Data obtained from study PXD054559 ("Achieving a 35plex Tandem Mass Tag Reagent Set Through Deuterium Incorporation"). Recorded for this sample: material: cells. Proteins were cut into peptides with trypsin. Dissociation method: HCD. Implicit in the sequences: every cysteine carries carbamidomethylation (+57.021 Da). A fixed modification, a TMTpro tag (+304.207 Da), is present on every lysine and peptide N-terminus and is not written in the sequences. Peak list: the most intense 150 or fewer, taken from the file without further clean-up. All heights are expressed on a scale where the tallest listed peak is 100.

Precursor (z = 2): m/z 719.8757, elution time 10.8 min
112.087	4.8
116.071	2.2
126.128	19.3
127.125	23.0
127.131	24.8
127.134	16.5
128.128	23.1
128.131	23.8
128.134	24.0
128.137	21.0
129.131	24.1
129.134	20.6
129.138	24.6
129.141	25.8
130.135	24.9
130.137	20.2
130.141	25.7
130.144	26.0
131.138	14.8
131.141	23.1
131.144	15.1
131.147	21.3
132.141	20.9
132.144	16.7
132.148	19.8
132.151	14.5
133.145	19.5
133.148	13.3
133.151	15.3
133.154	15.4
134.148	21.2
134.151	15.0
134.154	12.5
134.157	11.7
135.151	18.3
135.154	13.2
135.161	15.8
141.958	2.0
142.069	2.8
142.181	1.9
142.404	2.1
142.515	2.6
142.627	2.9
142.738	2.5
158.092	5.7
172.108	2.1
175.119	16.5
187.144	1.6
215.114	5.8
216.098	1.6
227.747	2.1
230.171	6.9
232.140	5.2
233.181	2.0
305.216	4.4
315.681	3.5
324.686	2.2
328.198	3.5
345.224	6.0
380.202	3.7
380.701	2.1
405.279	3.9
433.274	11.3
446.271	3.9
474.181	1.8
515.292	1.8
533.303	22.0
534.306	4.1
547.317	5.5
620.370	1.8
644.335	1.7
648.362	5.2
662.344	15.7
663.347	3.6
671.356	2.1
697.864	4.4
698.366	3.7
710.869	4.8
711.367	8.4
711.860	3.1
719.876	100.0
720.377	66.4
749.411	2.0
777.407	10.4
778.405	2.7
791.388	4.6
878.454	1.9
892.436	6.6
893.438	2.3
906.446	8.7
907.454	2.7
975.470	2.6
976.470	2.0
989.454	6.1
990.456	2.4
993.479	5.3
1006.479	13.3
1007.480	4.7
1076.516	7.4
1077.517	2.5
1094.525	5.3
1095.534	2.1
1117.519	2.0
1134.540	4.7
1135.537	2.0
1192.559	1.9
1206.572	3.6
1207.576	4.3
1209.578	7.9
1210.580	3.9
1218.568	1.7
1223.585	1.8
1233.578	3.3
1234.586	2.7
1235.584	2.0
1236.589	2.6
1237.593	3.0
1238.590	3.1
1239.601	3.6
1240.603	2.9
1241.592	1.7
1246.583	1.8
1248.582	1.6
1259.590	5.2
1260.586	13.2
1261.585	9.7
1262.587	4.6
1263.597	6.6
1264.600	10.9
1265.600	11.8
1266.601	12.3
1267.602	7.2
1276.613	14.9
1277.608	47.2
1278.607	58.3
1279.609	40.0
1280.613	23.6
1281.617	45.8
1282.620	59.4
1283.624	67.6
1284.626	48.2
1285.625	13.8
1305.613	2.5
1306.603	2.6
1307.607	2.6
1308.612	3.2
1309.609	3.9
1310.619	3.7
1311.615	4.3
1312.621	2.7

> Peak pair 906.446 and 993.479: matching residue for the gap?
The residue matching the gap of 87.033 is serine (S), residue mass 87.032.

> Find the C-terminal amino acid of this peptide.
Arginine, symbol R.

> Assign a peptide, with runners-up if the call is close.
1) QNTEESTIGR | 0.99

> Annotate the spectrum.
mz,ion
112.087,imm. R-NH3
126.128,reporter
127.125,reporter
127.131,reporter
127.134,reporter
128.128,reporter
128.131,reporter
128.134,reporter
128.137,reporter
129.131,reporter
129.134,reporter
129.138,reporter
129.141,reporter
130.135,reporter
130.137,reporter
130.141,reporter
130.144,reporter
131.138,reporter
131.141,reporter
131.144,reporter
131.147,reporter
132.141,reporter
132.144,reporter
132.148,reporter
132.151,reporter
133.145,reporter
133.148,reporter
133.151,reporter
133.154,reporter
134.148,reporter
134.151,reporter
134.154,reporter
134.157,reporter
135.151,reporter
135.154,reporter
135.161,reporter
158.092,y1-NH3
175.119,y1
215.114,y2-NH3
232.140,y2
305.216,whole tag
328.198,y3-NH3
345.224,y3
405.279,a1
433.274,b1
446.271,y4
474.181,internal-NTEE
515.292,y5-H2O
533.303,y5
534.306,y5 isotope
547.317,b2
620.370,a3
644.335,y6-H2O
648.362,b3
662.344,y6
663.347,y6 isotope
710.869,prec-H2O++
711.367,prec-NH3++
719.876,prec++
720.377,prec++ isotope
749.411,a4
777.407,b4
778.405,b4 isotope
791.388,y7
878.454,a5
892.436,y8
893.438,y8 isotope
906.446,b5
907.454,b5 isotope
975.470,b6-H2O
976.470,b6-H2O isotope
989.454,y9-NH3
990.456,y9-NH3 isotope
993.479,b6
1006.479,y9
1007.480,y9 isotope
1076.516,b7-H2O
1077.517,b7-H2O isotope
1094.525,b7
1095.534,b7 isotope

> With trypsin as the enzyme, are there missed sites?
The peptide contains none.